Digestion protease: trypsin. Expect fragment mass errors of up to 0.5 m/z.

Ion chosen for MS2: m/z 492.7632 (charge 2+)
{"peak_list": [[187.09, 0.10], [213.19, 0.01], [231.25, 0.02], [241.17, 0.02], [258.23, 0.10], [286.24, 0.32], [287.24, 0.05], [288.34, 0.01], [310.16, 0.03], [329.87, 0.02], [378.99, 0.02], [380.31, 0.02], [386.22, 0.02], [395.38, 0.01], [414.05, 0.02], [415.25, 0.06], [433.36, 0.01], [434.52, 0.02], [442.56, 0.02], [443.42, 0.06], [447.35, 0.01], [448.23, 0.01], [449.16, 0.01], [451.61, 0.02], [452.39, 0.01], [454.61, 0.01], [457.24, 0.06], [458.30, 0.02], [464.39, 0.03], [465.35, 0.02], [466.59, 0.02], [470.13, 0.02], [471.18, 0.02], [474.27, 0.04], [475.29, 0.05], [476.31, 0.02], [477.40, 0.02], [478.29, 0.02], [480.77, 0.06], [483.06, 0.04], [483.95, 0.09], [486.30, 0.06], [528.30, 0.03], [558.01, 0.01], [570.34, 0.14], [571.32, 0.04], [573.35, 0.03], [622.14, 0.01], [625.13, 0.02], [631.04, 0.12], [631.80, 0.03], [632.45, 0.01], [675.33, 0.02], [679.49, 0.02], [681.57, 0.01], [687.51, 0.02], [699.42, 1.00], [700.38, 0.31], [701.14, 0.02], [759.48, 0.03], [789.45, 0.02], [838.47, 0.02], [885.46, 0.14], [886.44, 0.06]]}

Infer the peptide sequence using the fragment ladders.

The precursor at m/z 492.7632 with charge 2+ has a neutral mass of 983.512 Da.

y ions read from the C-terminal end; the starting point is water plus a proton (19.018):
y2 310.16: +291.14 = a gap that could be K/Q + Y
y3 457.24: +147.08 = F
y4 570.34: +113.10 = L/I
y5 699.42: +129.08 = E
y6 885.46: +186.04 = W
Gap between the last y ion and the whole peptide (MH+): 99.06 = V

Beginning at a proton (1.007), read the b ions from the N-terminus:
b2 286.24: +285.23 = a gap that could be E + R, or V + W
b3 415.25: +129.01 = E
b4 528.30: +113.05 = L/I
b6 838.47: +310.17 = a gap that could be F + Y, or M(+15.99) + Y
Beyond the last b ion, up to the whole peptide (MH+, less water): 128.04 = K/Q

Given the precursor mass, the b ion at 838.47 and the y ion at 310.16 break bonds that are 163.10 apart: Y

The peptide in the match is VWELFYK, at 983.512 Da by calculation. These steps cannot tell L from I or K from Q.

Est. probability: 0.99
Assigned peaks: {"258.23": "a2+", "286.24": "b2+", "310.16": "y2+", "415.25": "b3+", "443.42": "y6++", "457.24": "y3+", "458.30": "y3+ iso1", "483.95": "parent-H2O++", "528.30": "b4+", "570.34": "y4+", "571.32": "y4+ iso1", "699.42": "y5+", "700.38": "y5+ iso1", "838.47": "b6+", "885.46": "y6+", "886.44": "y6+ iso1"}